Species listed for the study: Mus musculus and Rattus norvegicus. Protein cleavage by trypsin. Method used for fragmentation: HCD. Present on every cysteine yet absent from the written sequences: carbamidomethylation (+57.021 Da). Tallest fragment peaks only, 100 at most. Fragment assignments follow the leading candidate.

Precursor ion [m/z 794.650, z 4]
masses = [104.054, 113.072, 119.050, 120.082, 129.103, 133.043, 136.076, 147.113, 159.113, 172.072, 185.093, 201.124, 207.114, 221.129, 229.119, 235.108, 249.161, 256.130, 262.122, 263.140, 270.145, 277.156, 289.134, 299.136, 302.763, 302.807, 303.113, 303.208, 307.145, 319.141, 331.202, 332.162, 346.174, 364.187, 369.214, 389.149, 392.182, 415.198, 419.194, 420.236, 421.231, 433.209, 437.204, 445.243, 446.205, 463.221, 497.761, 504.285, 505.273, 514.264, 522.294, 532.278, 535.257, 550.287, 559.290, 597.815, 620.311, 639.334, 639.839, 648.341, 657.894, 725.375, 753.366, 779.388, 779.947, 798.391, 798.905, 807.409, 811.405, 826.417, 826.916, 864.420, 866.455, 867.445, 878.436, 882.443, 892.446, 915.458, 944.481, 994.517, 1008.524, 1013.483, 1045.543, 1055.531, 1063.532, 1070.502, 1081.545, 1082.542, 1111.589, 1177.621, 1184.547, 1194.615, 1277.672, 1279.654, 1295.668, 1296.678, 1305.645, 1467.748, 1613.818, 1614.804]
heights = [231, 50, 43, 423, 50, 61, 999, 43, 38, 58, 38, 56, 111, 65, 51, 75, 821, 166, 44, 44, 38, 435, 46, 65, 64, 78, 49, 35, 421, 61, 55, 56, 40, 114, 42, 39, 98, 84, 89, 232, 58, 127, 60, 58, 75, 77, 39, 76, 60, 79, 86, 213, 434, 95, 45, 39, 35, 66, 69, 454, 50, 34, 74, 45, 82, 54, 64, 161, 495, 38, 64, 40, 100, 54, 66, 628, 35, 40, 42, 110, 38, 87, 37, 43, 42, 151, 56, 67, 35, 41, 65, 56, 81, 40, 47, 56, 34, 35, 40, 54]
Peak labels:
- y1 +K, 147.11
- y2 +C, 307.15
- y4 +DL, 535.26
- y5 +I, 648.34
- y6 +Y, 811.41
- y7 +A, 882.44
- y8 +M, 1013.48
- y9 +G, 1070.50
- y10 +N, 1184.55
- b2 +YL, 277.16
- b3 +S, 364.19
- b5 +SV, 550.29
- y1-H2O, 129.10
- y2-H2O, 289.13
- y19-NH3^2+, 1082.54
- b3-H2O, 346.17
- b4-H2O, 433.21
- b5-H2O, 532.28
- b15-NH3^2+, 807.41
- a2, 249.16
- a5, 522.29
- int NG, 172.07
- int PS, 185.09
- int LS, 201.12
- int AY-CO, 207.11
- int ID, 229.12
- int AY, 235.11
- int NF, 262.12
- int PSN, 299.14
- int NGM, 303.11
- int FNG, 319.14
- int DLC, 389.15
- int YID, 392.18
- int PSNF, 446.21
- int AYID, 463.22
- int PSNFI, 559.29
- immonium M, 104.05
- immonium F, 120.08
- immonium C(cam), 133.04
- immonium Y, 136.08
Possible peptides:
#1 YLSSVPSNFIGHLQSLTFNGMAYIDLCK, 0.90
Mods: only the fixed ones
Formula: C144H219N35O42S2
Intensity explained: 68%
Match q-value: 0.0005
Precursor neutral mass: 3174.571 Da
Residues whose order the peaks leave open: Y1-L2, S4-V5, P6-F18, D25-L26